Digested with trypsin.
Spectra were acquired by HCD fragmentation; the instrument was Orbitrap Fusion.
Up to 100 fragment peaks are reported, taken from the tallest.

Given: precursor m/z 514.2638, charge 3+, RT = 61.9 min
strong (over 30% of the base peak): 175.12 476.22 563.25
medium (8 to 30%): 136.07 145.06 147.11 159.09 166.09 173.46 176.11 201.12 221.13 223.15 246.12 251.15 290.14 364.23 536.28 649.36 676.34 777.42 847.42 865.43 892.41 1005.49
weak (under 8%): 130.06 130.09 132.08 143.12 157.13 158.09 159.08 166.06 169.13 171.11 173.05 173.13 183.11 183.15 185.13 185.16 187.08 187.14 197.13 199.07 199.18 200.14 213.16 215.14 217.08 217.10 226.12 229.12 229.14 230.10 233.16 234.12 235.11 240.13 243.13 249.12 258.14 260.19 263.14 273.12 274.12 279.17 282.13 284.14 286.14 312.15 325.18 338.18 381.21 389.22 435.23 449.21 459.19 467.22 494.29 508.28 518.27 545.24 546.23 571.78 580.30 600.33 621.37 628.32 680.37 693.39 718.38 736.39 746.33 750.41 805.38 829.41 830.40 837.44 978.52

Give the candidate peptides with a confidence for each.
DGLLHISEISWDR
Probability: 99%

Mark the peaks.
m/z 563.25: y4
m/z 476.22: y3
m/z 175.12: y1
m/z 251.15: internal LH
m/z 865.43: b8
m/z 290.14: y2
m/z 536.28: b5
m/z 676.34: y5
m/z 847.42: b8-18
m/z 892.41: y7
m/z 159.09: immonium W
m/z 649.36: b6
m/z 223.15: internal LH-28
m/z 201.12: internal IS
m/z 364.23: internal LLH
m/z 1005.49: y8
m/z 145.06: a2
m/z 246.12: internal SW-28
m/z 274.12: internal SW
m/z 286.14: b3
m/z 215.14: internal EI-28
m/z 173.13: internal IS-28
m/z 173.05: b2
m/z 736.39: b7
m/z 718.38: b7-18
m/z 143.12: internal GL-28
m/z 508.28: a5
m/z 273.12: y2-17
m/z 467.22: internal HISE
m/z 258.14: a3
m/z 805.38: y6
m/z 621.37: a6
m/z 171.11: internal GL
m/z 217.08: internal SE
m/z 545.24: y4-18
m/z 518.27: b5-18
m/z 199.07: internal SE-18
m/z 158.09: y1-17
m/z 546.23: y4-17
m/z 243.13: internal EI
m/z 230.10: y3-17^2
m/z 628.32: y10^2
m/z 571.78: y9^2
m/z 338.18: internal HIS
m/z 978.52: b9
m/z 837.44: a8
m/z 325.18: b6^2
m/z 282.13: y4^2
m/z 459.19: y3-17
m/z 183.11: internal IS-18
m/z 381.21: b4-18

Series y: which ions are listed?
y1, y2, y3, y4, y5, y6, y7, y8, y9 and y10.